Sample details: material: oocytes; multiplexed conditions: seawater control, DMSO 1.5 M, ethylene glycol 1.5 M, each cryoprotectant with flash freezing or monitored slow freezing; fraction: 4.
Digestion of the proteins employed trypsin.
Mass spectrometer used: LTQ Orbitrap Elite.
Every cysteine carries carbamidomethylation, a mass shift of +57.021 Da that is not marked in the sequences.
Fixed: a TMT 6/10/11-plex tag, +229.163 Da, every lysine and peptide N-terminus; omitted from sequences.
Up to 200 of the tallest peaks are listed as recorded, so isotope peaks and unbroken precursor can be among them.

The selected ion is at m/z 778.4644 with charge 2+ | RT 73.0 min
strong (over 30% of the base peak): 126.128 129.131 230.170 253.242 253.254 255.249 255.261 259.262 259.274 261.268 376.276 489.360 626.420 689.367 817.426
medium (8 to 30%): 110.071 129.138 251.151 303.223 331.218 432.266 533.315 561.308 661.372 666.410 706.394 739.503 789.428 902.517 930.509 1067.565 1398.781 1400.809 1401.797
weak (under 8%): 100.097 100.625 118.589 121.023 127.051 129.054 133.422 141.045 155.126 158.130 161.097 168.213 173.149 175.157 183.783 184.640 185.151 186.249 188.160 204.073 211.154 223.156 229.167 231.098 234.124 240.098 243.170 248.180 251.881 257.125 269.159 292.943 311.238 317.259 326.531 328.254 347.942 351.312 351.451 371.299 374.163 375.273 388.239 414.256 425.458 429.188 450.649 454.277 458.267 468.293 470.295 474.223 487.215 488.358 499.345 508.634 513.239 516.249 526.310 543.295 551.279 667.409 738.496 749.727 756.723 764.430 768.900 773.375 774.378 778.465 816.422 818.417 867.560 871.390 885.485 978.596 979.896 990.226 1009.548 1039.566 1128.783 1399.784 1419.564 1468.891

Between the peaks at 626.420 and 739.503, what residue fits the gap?
The residue matching the gap of 113.083 is leucine or isoleucine (L/I), residue mass 113.084.

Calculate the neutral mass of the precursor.
With 1.00728 as the proton mass, (m/z − 1.00728) × 2 = 1554.914 Da.

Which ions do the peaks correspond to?
376.28  y1
489.36  y2
626.42  y3
739.50  y4
867.56  y5
331.22  b1
432.27  b2
561.31  b3
689.37  b4
817.43  b5
930.51  b6
1067.57  b7
978.60  y6-NH3
414.26  b2-H2O
543.30  b3-H2O
303.22  a1
533.32  a3
661.37  a4
789.43  a5
902.52  a6
1039.57  a7
778.47  p(2+)
487.22  int TEQQ
110.07  immonium H
230.17  tag ion
126.13  reporter
129.13  reporter
129.14  reporter

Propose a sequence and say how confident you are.
TTEQQIHLK (near certain, 99%)

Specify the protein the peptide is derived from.
ATP synthase subunit gamma (MGAL_10B006323, A0A8B6FRX0), residues 194 to 202; the same sequence is also encoded elsewhere (other genes: 1).

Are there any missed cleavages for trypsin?
There are none.